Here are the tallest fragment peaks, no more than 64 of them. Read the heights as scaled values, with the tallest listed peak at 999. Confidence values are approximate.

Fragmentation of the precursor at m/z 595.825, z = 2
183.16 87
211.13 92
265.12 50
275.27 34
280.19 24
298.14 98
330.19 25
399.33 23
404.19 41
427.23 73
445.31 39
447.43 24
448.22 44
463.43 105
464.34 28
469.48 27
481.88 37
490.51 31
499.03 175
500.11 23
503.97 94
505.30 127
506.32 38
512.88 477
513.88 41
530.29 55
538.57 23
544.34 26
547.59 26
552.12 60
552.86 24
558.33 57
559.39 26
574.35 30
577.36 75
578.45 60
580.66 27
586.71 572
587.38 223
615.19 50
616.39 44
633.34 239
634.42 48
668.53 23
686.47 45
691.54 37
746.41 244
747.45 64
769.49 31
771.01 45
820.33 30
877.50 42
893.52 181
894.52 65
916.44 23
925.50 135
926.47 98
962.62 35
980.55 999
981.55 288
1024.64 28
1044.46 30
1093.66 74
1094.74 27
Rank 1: PLSFLQTEGAK
Est. probability: 99%
PTMs: none
Explained intensity: 60%
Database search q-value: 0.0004
Protein match: L-glutamine--4-(methylsulfanyl)-2-oxobutanoate aminotransferase (mtnE, O31665)
Protein positions: 219-229
Observed mass: 1189.635 Da
Labelled peaks:
183.16 87 a2
211.13 92 b2
265.12 50 unknown
275.27 34 y3
280.19 24 b3-H2O
298.14 98 b3
330.19 25 unknown
399.33 23 unknown
404.19 41 y4
427.23 73 b4-H2O
445.31 39 b4
447.43 24 unknown
448.22 44 unknown
463.43 105 unknown
464.34 28 unknown
469.48 27 unknown
481.88 37 unknown
490.51 31 unknown
499.03 175 unknown
500.11 23 unknown
503.97 94 unknown
505.30 127 y5
506.32 38 y5 M+1
512.88 477 unknown
513.88 41 unknown
530.29 55 unknown
538.57 23 unknown
544.34 26 unknown
547.59 26 unknown
552.12 60 unknown
552.86 24 unknown
558.33 57 b5
559.39 26 b5 M+1
574.35 30 unknown
577.36 75 unknown
578.45 60 unknown
580.66 27 unknown
586.71 572 prec-H2O^2
587.38 223 unknown
615.19 50 unknown
616.39 44 unknown
633.34 239 y6
634.42 48 y6 M+1
668.53 23 unknown
686.47 45 b6
691.54 37 unknown
746.41 244 y7
747.45 64 y7 M+1
769.49 31 b7-H2O
771.01 45 unknown
820.33 30 unknown
877.50 42 unknown
893.52 181 y8
894.52 65 y8 M+1
916.44 23 b8
925.50 135 unknown
926.47 98 unknown
962.62 35 unknown
980.55 999 y9
981.55 288 y9 M+1
1024.64 28 unknown
1044.46 30 b10
1093.66 74 y10
1094.74 27 y10 M+1

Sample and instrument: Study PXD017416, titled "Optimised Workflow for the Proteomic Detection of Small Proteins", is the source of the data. In terms of species, the sample is from Bacillus subtilis subsp. subtilis str. 168. The sample: strain: 168 trp+; material: cells (intracellular proteins); extract: Lys-C digest; method: LTQ Orbitrap Elite, CID. Fragmentation type: CID. Expect fragment mass errors of up to 0.5 m/z.